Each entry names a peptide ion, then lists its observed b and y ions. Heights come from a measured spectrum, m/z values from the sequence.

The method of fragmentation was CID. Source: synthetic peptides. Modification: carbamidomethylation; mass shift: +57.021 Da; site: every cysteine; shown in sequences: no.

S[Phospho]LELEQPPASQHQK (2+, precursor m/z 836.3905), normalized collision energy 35
• 275.171;10 (y2)
• 281.090;20 (b2)
• 410.132;100 (b3)
• 412.230;30 (y3)
• 446.735;10 (y8^2)
• 523.216;40 (b4)
• 540.289;10 (y4)
• 575.286;20 (y10^2)
• 627.321;80 (y5)
• 631.828;170 (y11^2)
• 652.259;70 (b5)
• 696.349;90 (y12^2)
• 698.358;20 (y6)
• 752.891;90 (y13^2)
• 780.318;50 (b6)
• 795.411;70 (y7)
• 892.464;999 (y8)
• 1020.522;90 (y9)
• 1045.460;10 (b9)
• 1132.492;20 (b10)
• 1149.565;70 (y10)
• 1262.649;30 (y11)
• 1397.610;10 (b12)
• 1525.668;10 (b13)

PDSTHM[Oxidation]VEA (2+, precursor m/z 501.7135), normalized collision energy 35
• 213.087;50 (b2)
• 219.098;30 (y2)
• 300.119;10 (b3)
• 318.166;20 (y3)
• 343.134;50 (b6^2)
• 352.158;10 (y6^2)
• 392.668;70 (b7^2)
• 401.167;30 (b4)
• 457.190;999 (b8^2)
• 465.201;50 (y4)
• 538.226;50 (b5)
• 602.260;20 (y5)
• 685.261;50 (b6)
• 703.308;10 (y6)
• 784.329;120 (b7)
• 790.340;40 (y7)
• 905.367;20 (y8)

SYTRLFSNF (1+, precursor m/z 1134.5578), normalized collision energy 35
• 352.150;22 (b3)
• 508.251;355 (b4)
• 621.336;111 (b5)
• 627.314;44 (y5)
• 768.404;133 (b6)
• 783.415;133 (y6)
• 855.436;155 (b7)
• 884.462;155 (y7)
• 969.479;999 (b8)
• 1047.526;44 (y8)

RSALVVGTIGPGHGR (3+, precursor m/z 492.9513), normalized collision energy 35
• 175.119;20 (y1)
• 185.103;30 (y3^2)
• 213.614;20 (y4^2)
• 232.140;50 (y2)
• 244.140;10 (b2)
• 262.140;210 (y5^2)
• 290.651;300 (y6^2)
• 313.703;50 (b6^2)
• 315.178;10 (b3)
• 342.214;50 (b7^2)
• 347.193;110 (y7^2)
• 369.199;100 (y3)
• 392.737;170 (b8^2)
• 397.717;50 (y8^2)
• 426.221;340 (y4)
• 428.262;80 (b4)
• 449.279;60 (b9^2)
• 475.762;100 (y10^2)
• 477.790;130 (b10^2)
• 523.274;659 (y5)
• 525.296;20 (y11^2)
• 527.330;270 (b5)
• 580.295;999 (y6)
• 581.838;280 (y12^2)
• 617.357;20 (y13^2)
• 623.357;70 (b13^2)
• 626.398;200 (b6)
• 651.867;20 (b14^2)
• 660.873;30 (y14^2)
• 683.420;150 (b7)
• 693.379;120 (y7)
• 784.468;280 (b8)
• 794.427;30 (y8)
• 851.448;60 (y9)
• 897.552;90 (b9)
• 954.573;80 (b10)

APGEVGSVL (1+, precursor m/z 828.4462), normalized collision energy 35
• 355.161;100 (b4)
• 454.230;230 (b5)
• 474.292;100 (y5)
• 511.251;170 (b6)
• 598.283;220 (b7)
• 603.335;30 (y6)
• 660.356;50 (y7)
• 697.352;999 (b8)
• 757.409;120 (y8)

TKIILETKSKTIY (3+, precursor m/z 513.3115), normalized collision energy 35
• 182.081;76 (y1)
• 230.150;177 (b2)
• 295.165;25 (y2)
• 343.234;76 (b3)
• 370.221;25 (y6^2)
• 396.213;13 (y3)
• 400.250;38 (b7^2)
• 420.745;531 (y7^2)
• 456.318;89 (b4)
• 464.297;25 (b8^2)
• 485.266;89 (y8^2)
• 507.813;367 (b9^2)
• 524.308;25 (y4)
• 541.808;202 (y9^2)
• 569.402;51 (b5)
• 571.861;63 (b10^2)
• 598.350;519 (y10^2)
• 611.340;139 (y5)
• 622.385;76 (b11^2)
• 654.892;999 (y11^2)
• 678.927;316 (b12^2)
• 698.445;177 (b6)
• 718.940;25 (y12^2)
• 739.435;38 (y6)
• 799.492;25 (b7)
• 840.483;38 (y7)
• 969.525;25 (y8)
• 1014.619;25 (b9)
• 1082.609;25 (y9)

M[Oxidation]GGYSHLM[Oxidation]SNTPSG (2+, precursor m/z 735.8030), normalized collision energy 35
• 260.124;330 (y3)
• 262.086;10 (b3)
• 361.172;100 (y4)
• 425.149;20 (b4)
• 475.215;30 (y5)
• 498.699;10 (b9^2)
• 555.721;30 (b10^2)
• 562.247;90 (y6)
• 605.264;10 (y11^2)
• 606.245;180 (b11^2)
• 633.775;50 (y12^2)
• 649.240;50 (b6)
• 654.771;40 (b12^2)
• 662.285;20 (y13^2)
• 698.287;240 (b13^2)
• 709.282;50 (y7)
• 762.324;50 (b7)
• 822.366;20 (y8)
• 909.359;190 (b8)
• 959.425;10 (y9)
• 996.391;40 (b9)
• 1046.457;50 (y10)
• 1110.434;170 (b10)
• 1211.482;999 (b11)

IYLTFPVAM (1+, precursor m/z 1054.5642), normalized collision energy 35
• 320.164;10 (y3)
• 390.239;20 (b3)
• 417.217;999 (y4)
• 491.286;51 (b4)
• 564.285;255 (y5)
• 638.355;398 (b5)
• 665.333;173 (y6)
• 735.408;31 (b6)
• 778.417;163 (y7)
• 834.476;133 (b7)
• 905.513;612 (b8)
• 941.480;31 (y8)

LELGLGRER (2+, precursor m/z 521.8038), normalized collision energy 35
• 175.119;80 (y1)
• 243.134;120 (b2)
• 304.162;20 (y2)
• 315.688;20 (y5^2)
• 344.198;60 (y6^2)
• 356.218;10 (b3)
• 400.741;999 (y7^2)
• 413.239;20 (b4)
• 465.262;60 (y8^2)
• 630.368;10 (y5)
• 687.390;50 (y6)
• 739.446;30 (b7)
• 800.474;30 (y7)
• 868.489;160 (b8)